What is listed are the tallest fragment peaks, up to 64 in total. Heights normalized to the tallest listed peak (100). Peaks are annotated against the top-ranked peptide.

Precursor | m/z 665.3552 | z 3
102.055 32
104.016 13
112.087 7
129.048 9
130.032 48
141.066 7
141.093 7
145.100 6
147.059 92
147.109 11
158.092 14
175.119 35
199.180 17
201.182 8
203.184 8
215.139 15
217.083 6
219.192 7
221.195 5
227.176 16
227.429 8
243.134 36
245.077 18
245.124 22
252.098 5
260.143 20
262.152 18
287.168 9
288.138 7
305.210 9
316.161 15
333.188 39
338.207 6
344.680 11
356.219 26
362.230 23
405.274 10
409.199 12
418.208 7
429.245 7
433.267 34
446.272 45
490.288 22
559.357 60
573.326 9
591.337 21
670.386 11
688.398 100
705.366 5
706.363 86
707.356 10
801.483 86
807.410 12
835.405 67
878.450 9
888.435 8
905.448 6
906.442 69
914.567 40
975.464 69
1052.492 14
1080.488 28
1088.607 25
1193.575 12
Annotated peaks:
y1+	175.119
y2+	262.152
y3+	333.188
y4+	446.272
y5+	559.357
y6+	688.398
y7+	801.483
y8+	914.567
y9+	1088.607
b1+	362.230
b2+	433.267
b3+	490.288
b4+	591.337
b5+	706.363
b6+	835.405
b7+	906.442
b8+	1080.488
b9+	1193.575
y1-NH3+	158.092
y2-NH3+	245.124
y3-NH3+	316.161
y4-NH3+	429.245
y6-H2O+	670.386
b4-H2O+	573.326
b7-H2O+	888.435
a2+	405.274
a6+	807.410
a7+	878.450
a8+	1052.492
int LI-CO	199.180
int IE-CO	215.139
int TD	217.083
int LI	227.176
int IE	243.134
int DE	245.077
int C[Propionamide]L-CO	260.143
int C[Propionamide]L	288.138
int LIE-H2O	338.207
int LIE	356.219
E immonium	102.055
R-NH3 immonium	112.087
whole tag	305.210
Proposed peptide: [iTRAQ8plex]-GAGTDEAC[Propionamide]LIEILASR [strong, 90%]
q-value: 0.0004; Measured neutral mass: 1993.044 Da; Order taken from the database: none

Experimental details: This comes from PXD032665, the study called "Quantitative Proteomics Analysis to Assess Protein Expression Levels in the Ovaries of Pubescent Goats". Sample from Capra hircus. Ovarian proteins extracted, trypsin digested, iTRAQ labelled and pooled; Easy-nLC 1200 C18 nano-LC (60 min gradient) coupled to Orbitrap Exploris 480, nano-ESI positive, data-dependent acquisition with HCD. Sample conditions: strain: Anhui white goat; material: ovary; itraq mix: prepubertal and pubertal ovaries. Proteolysis: trypsin.